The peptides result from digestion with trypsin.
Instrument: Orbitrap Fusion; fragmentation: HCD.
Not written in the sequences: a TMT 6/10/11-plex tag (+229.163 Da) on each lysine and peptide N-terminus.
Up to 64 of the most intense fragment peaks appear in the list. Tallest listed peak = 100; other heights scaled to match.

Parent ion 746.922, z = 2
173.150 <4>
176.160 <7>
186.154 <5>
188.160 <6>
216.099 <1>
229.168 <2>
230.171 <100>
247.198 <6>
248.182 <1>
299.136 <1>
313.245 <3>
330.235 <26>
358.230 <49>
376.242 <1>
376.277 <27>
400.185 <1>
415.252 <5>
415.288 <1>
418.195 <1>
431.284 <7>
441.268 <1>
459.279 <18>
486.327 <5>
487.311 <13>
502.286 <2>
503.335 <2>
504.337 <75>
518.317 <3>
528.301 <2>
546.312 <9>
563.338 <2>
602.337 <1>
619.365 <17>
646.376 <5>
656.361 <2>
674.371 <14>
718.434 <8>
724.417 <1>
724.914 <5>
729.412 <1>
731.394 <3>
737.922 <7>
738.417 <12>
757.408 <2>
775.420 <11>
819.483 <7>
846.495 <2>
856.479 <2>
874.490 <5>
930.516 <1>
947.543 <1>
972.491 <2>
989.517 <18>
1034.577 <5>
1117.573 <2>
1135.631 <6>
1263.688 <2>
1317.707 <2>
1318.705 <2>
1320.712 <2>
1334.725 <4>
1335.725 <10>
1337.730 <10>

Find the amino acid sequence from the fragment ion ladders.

The neutral mass calculated from the precursor m/z 746.922 and charge 2+ is 1491.829 Da.

Reading from the C-terminal end, the y series starts at water plus a proton (19.018):
y1 376.277: +357.259 = K(+229.16)
y2 504.337: +128.060 = Q
y3 619.365: +115.028 = D
y4 718.434: +99.069 = V
y5 819.483: +101.049 = T
y6 947.543: +128.060 = Q
y7 1034.577: +87.034 = S
y8 1135.631: +101.054 = T
Remaining mass between the last y ion and MH+: 357.21 = Q with the terminal +229.16

Series: b; read from: N-terminus; start: a proton (1.007):
b1 358.230: +357.223 = Q with the terminal +229.16
b2 459.279: +101.049 = T
b3 546.312: +87.033 = S
b4 674.371: +128.059 = Q
b5 775.420: +101.049 = T
b6 874.490: +99.070 = V
b7 989.517: +115.027 = D
b8 1117.573: +128.056 = Q
How far from the last b ion to MH+ minus water? 357.25 = K(+229.16)

The matched sequence, QTSQTVDQK, has a theoretical mass of 1491.830 Da.

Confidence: 0.99
Peak assignments:
216.10 → internal SQ
230.17 → intact tag
330.24 → a1
358.23 → b1
376.28 → y1
418.20 → internal TSQT
431.28 → a2
441.27 → b2-H2O
459.28 → b2
486.33 → y2-H2O
487.31 → y2-NH3
504.34 → y2
518.32 → a3
528.30 → b3-H2O
546.31 → b3
602.34 → y3-NH3
619.37 → y3
646.38 → a4
656.36 → b4-H2O
674.37 → b4
718.43 → y4
737.92 → prec-H2O^2
738.42 → prec-NH3^2
757.41 → b5-H2O
775.42 → b5
819.48 → y5
846.50 → a6
856.48 → b6-H2O
874.49 → b6
930.52 → y6-NH3
947.54 → y6
972.49 → b7-NH3
989.52 → b7
1034.58 → y7
1117.57 → b8
1135.63 → y8